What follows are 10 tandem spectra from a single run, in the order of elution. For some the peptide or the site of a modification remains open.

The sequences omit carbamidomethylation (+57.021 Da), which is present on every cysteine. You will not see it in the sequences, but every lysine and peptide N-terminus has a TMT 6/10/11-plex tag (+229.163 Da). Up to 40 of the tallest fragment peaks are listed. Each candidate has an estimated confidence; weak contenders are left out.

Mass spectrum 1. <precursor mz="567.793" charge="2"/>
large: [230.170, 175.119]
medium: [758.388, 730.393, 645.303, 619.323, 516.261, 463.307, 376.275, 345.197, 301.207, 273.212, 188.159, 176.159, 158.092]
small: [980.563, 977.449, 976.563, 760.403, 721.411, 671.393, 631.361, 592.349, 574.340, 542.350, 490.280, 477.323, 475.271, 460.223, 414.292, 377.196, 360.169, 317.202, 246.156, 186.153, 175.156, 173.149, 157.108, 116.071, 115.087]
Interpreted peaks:
  175.119 y1
  246.156 y2
  377.196 y3
  490.280 y4
  619.323 y5
  516.261 b3
  645.303 b4
  758.388 b5
  157.108 y1-H2O
  158.092 y1-NH3
  360.169 y3-NH3
  730.393 a5
  230.170 tag ion
Interpretation: GNDEIMAR
Reliability: fairly confident

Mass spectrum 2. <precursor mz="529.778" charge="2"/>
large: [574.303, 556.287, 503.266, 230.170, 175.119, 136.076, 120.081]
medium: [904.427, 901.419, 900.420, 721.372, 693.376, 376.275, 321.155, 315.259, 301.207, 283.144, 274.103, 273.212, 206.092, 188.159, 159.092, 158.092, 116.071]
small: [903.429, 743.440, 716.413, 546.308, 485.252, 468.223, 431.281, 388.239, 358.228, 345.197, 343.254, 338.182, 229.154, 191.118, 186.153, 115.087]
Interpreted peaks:
  175.119 y1
  338.182 y2
  485.252 y3
  556.287 y4
  301.207 b1
  388.239 b2
  503.266 b3
  574.303 b4
  721.372 b5
  158.092 y1-NH3
  321.155 y2-NH3
  468.223 y3-NH3
  273.212 a1
  546.308 a4
  693.376 a5
  274.103 SDA internal
  120.081 immonium F
  136.076 immonium Y
  230.170 tag ion
Interpretation: ASDAFYR
Reliability: confident

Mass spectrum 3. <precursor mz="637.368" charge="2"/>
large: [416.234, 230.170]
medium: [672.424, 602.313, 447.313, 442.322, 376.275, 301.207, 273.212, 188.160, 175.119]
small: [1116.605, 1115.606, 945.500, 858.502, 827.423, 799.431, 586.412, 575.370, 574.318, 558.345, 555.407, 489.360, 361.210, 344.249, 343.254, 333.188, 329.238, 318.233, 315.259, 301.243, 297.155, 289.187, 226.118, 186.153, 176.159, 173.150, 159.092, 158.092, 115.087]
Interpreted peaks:
  376.275 y1
  447.313 y2
  575.370 y3
  672.424 y4
  858.502 y5
  301.207 b1
  416.234 b2
  602.313 b3
  827.423 b5
  558.345 y3-NH3
  273.212 a1
  574.318 a3
  799.431 a5
  226.118 PQ internal
  297.155 PQA internal
  159.092 immonium W
  230.170 tag ion
Interpretation: ADWPQAK
Reliability: fairly confident

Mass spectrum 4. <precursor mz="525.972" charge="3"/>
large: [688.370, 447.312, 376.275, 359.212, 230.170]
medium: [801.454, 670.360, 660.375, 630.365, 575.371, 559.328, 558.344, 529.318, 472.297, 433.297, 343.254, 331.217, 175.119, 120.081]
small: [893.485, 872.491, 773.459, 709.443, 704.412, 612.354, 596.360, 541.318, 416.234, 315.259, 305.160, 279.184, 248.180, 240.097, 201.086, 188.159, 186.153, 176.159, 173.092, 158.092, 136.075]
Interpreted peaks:
  376.275 y1
  447.312 y2
  575.371 y3
  704.412 y4
  359.212 b1
  472.297 b2
  559.328 b3
  688.370 b4
  801.454 b5
  872.491 b6
  558.344 y3-NH3
  541.318 b3-H2O
  670.360 b4-H2O
  331.217 a1
  660.375 a4
  773.459 a5
  173.092 AE-CO internal
  201.086 AE internal
  230.170 tag ion
Interpretation: ELSEIAEQAK
Reliability: confident

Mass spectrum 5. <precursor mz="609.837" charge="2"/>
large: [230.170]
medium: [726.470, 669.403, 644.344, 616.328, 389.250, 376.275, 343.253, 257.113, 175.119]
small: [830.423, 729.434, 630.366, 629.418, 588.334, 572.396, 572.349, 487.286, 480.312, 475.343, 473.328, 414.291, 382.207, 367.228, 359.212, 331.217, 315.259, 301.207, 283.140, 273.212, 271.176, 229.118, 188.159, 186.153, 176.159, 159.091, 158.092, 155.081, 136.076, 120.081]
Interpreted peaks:
  175.119 y1
  389.250 y3
  301.207 b1
  487.286 b2
  616.328 b3
  830.423 b5
  158.092 y1-NH3
  271.176 y2-NH3
  273.212 a1
  588.334 a3
  159.091 immonium W
  230.170 tag ion
Interpretation: AWEVDTLR
Reliability: tentative

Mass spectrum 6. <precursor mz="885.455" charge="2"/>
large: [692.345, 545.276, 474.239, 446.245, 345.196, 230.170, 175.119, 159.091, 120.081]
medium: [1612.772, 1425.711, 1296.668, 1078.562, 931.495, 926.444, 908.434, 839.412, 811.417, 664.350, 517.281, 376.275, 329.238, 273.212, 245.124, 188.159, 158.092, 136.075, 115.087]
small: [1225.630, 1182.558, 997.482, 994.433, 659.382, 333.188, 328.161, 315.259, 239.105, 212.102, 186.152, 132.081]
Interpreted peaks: no ion series assigned
Interpretation: no reliable match

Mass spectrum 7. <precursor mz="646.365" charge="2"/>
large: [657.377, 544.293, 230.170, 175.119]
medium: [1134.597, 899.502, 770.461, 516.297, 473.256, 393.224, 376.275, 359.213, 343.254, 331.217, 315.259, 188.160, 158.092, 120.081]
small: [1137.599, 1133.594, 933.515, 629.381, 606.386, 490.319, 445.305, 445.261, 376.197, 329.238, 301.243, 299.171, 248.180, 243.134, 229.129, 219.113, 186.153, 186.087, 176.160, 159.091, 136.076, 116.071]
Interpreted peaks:
  175.119 y1
  393.224 y3
  933.515 y8
  359.213 b1
  473.256 b2
  544.293 b3
  657.377 b4
  770.461 b5
  899.502 b6
  158.092 y1-NH3
  229.129 y2-NH3
  376.197 y3-NH3
  331.217 a1
  445.261 a2
  516.297 a3
  629.381 a4
  186.087 NA internal
  219.113 FA internal
  243.134 LE internal
  299.171 NAL internal
  120.081 immonium F
  230.170 tag ion
Interpretation: ENALLEFAR
Reliability: confident

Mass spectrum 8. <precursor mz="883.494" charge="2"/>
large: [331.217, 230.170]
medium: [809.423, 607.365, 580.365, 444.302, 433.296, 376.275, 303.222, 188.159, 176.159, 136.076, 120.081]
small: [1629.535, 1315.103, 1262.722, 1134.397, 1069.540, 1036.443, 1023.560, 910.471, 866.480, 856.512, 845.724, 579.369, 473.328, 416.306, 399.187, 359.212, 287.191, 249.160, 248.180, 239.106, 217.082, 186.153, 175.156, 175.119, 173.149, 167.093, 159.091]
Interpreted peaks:
  376.275 y1
  433.296 y2
  580.365 y3
  856.512 y5
  331.217 b1
  444.302 b2
  607.365 b3
  809.423 b5
  910.471 b6
  1023.560 b7
  303.222 a1
  416.306 a2
  579.369 a3
  217.082 DT internal
  120.081 immonium F
  136.076 immonium Y
  230.170 tag ion
Interpretation: TLYSDTLYFGK
Reliability: confident

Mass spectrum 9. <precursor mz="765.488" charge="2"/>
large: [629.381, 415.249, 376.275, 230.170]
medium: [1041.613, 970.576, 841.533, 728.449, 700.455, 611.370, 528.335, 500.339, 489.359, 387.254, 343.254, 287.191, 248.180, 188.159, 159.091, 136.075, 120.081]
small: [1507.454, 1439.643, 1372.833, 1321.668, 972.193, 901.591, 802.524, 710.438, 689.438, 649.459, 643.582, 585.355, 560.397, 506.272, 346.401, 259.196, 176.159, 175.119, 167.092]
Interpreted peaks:
  376.275 y1
  489.359 y2
  560.397 y3
  689.438 y4
  802.524 y5
  901.591 y6
  287.191 b1
  415.249 b2
  528.335 b3
  629.381 b4
  728.449 b5
  841.533 b6
  970.576 b7
  1041.613 b8
  611.370 b4-H2O
  710.438 b5-H2O
  259.196 a1
  387.254 a2
  500.339 a3
  700.455 a5
  230.170 tag ion
Interpretation: GQITVLEALK
Reliability: confident

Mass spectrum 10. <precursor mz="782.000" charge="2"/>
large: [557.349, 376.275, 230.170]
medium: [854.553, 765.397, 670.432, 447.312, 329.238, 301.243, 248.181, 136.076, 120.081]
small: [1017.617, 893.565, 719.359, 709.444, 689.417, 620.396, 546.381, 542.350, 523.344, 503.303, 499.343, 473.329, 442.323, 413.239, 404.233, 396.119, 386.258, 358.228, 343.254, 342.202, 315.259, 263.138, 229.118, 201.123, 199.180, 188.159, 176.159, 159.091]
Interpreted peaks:
  376.275 y1
  447.312 y2
  546.381 y3
  709.444 y4
  893.565 y6
  329.238 b1
  442.323 b2
  557.349 b3
  670.432 b4
  854.553 b6
  1017.617 b7
  301.243 a1
  201.123 LD-CO internal
  229.118 LD internal
  263.138 YV internal
  342.202 LDL internal
  413.239 DLLA internal
  136.076 immonium Y
  230.170 tag ion
Interpretation: VLDLLAYVAK
Reliability: confident

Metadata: The proteins underwent trypsin digestion. Tandem mass spectra were obtained on Q Exactive by means of HCD fragmentation.